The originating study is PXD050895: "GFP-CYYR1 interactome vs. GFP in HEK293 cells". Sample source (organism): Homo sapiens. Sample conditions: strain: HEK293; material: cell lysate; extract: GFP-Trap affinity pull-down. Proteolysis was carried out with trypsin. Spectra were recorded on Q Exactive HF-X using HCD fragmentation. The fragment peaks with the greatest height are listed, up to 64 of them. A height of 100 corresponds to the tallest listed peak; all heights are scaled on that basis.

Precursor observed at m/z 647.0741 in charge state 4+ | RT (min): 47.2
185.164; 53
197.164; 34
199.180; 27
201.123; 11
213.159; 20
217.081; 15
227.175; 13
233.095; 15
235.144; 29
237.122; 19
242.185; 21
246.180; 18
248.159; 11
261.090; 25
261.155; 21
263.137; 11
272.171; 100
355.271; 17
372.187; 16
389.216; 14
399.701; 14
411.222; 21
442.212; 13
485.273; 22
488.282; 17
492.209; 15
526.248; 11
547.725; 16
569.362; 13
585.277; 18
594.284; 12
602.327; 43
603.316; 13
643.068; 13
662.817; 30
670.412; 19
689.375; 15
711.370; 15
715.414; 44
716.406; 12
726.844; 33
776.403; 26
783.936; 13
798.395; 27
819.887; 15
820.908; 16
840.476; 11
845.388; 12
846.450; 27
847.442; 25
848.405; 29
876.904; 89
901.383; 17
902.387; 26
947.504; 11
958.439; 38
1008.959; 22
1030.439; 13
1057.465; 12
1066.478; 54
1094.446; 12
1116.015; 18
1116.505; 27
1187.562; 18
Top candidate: KIIVDTYGGWGAHGGGAFSGKDYTK - 99%
Modified residues: none | Calculated monoisotopic mass: 2584.2710 Da | Mass error: -1.4 ppm | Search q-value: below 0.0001
Annotation:
int. IV-CO 185.164
int. II-CO 199.180
int. IV 213.159
int. DT 217.081
int. II 227.175
b2 242.185
y2 248.159
b3 355.271
y7++ 399.701
y3 411.222
y13+++ 442.212
y4 526.248
b5 569.362
y12-H2O++ 585.277
y12++ 594.284
y13++ 662.817
b6 670.412
y6 711.370
y15++ 726.844
y7 798.395
y16++ 819.887
b17++ 820.908
y17++ 848.405
y18++ 876.904
b9 947.504
y19++ 958.439
y20++ 1008.959
y21-H2O++ 1057.465
y21++ 1066.478
y22++ 1116.015
y12 1187.562
Probable co-eluting peptide: MSM[Oxidation]KEVDEQMLNVQNK/3 at m/z 647.30, with y2 261.155, y3 389.216, y4 488.282, y5 602.327, y7 846.450, b9 1094.446